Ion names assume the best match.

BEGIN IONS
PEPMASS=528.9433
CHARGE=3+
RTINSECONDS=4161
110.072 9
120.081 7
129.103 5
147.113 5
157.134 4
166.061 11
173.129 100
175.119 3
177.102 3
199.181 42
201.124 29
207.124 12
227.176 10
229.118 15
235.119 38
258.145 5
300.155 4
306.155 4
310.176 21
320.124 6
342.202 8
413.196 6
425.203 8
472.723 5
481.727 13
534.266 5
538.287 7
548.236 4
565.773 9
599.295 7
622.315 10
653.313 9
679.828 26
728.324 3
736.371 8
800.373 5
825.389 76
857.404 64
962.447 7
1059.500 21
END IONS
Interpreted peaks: 175.12 is y1 +R, 599.30 is y5, 825.39 is y7 +PE, 413.20 is y7++, 962.45 is y8 +H, 481.73 is y8++, 1059.50 is y9 +P, 565.77 is y10++ +A, 622.32 is y11++ +L, 679.83 is y12++ +D, 736.37 is y13++ +L, 227.18 is b2 +LL, 342.20 is b3 +D, 472.72 is y8-H2O++, 199.18 is a2, 201.12 is int. LD-CO, 207.12 is int. PH-CO, 229.12 is int. LD, 235.12 is int. PH, 300.16 is int. DLA, 306.16 is int. APH, 110.07 is immonium H, 120.08 is immonium F
Proposed peptides:
#1 LLDLAPHPEGGFYR [99%]
Modifications: none
Formula: C74H109N19O20
Calculated monoisotopic mass: 1583.8096 Da
Error: -1.0 ppm
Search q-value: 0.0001
Order not fixed by the main ion series: P8-E9, G10-Y13

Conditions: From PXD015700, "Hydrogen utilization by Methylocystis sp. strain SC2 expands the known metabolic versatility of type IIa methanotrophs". In terms of species, the sample is from Methylocystis hydrogenophila. The peptides come from proteins digested with trypsin. For these measurements the instrument was Q Exactive.